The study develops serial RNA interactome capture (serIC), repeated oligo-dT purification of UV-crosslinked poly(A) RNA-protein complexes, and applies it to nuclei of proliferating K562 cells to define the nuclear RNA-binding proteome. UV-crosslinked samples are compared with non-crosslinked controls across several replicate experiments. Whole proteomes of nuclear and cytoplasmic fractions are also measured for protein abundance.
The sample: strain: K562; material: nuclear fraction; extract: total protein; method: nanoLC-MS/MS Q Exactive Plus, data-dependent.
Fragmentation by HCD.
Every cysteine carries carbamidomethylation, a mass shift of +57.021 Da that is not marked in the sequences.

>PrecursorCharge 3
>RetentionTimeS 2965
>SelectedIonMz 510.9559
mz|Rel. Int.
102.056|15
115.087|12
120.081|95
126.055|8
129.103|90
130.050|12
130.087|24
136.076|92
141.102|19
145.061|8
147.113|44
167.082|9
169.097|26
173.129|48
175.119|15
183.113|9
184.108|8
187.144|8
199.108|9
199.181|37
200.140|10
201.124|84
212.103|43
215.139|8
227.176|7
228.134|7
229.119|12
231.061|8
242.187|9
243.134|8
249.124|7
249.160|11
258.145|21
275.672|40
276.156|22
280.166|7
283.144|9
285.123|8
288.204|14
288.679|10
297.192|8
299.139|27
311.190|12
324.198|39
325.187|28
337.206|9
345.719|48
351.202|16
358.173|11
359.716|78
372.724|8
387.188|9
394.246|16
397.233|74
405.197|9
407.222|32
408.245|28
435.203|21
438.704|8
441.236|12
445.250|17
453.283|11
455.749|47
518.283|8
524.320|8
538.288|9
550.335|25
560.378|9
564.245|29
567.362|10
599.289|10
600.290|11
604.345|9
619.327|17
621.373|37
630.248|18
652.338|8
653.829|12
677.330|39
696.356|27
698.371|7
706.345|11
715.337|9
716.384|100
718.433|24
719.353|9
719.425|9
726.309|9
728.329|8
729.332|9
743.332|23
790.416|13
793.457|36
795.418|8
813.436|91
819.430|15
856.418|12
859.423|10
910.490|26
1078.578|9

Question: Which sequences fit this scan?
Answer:
1. PNLKPAPPPTIEEK (almost certain)

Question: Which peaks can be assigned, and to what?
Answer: y1 = 147.11, y2 = 276.16, y3 = 405.20, y4 = 518.28, y5 = 619.33, y6 = 716.38, y7 = 813.44, y7 2+ = 407.22, y8 = 910.49, y8 2+ = 455.75, y10 = 1078.58, b2 = 212.10, b3 = 325.19, b4 = 453.28, b5 = 550.34, b5 2+ = 275.67, b6 = 621.37, b6 2+ = 311.19, b7 = 718.43, b7 2+ = 359.72, b8 2+ = 408.25, y1-H2O = 129.10, y1-NH3 = 130.09, y2-H2O = 258.15, y3-H2O = 387.19, y6-H2O = 698.37, b6-NH3 = 604.35, b7-NH3 2+ = 351.20, a2 = 184.11, a3 = 297.19, internal KPAP = 394.25, internal PTIE = 441.24, internal PPTIE = 538.29, imm E = 102.06

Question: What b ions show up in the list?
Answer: b2, b3, b4, b5, b6, b7 and b8.

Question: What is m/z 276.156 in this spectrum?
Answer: Identity of m/z 276.156: y2 - the last 2 residues (EK), charge 1+.